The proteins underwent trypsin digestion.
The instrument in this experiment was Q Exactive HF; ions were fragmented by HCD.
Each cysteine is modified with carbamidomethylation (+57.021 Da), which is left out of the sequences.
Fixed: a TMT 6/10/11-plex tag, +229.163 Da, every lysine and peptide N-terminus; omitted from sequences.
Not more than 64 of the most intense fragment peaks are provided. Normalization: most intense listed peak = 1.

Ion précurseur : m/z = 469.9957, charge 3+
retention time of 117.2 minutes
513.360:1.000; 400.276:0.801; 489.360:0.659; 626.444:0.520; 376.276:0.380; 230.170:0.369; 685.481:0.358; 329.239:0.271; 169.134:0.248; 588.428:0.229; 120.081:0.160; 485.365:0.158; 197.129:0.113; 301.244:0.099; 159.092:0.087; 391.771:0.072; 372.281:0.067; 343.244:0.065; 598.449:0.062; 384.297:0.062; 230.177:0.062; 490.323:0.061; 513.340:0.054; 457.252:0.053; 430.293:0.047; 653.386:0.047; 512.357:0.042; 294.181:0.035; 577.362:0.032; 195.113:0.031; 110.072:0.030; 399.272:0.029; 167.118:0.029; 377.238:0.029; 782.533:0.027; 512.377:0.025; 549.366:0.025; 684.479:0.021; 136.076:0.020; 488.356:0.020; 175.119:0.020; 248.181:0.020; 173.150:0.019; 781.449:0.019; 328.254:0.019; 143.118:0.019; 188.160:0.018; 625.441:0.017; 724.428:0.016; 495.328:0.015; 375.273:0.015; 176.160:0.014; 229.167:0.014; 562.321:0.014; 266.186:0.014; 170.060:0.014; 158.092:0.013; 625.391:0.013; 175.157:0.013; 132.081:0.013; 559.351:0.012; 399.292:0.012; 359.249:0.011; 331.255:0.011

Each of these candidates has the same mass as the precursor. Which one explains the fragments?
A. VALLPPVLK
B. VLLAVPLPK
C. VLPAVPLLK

A, peptide VALLPPVLK.

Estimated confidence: 0.99
Peak identities: y1 = 376.28; y2 = 489.36; y3 = 588.43; y4 = 685.48; y4++ = 343.24; y5 = 782.53; y5++ = 391.77; b1 = 329.24; b2 = 400.28; b3 = 513.36; b4 = 626.44; y1-NH3 = 359.25; a1 = 301.24; a2 = 372.28; a3 = 485.37; a4 = 598.45; int PP-CO = 167.12; int PV-CO = 169.13; int PP = 195.11; int PV = 197.13; int PPV = 294.18; intact tag = 230.17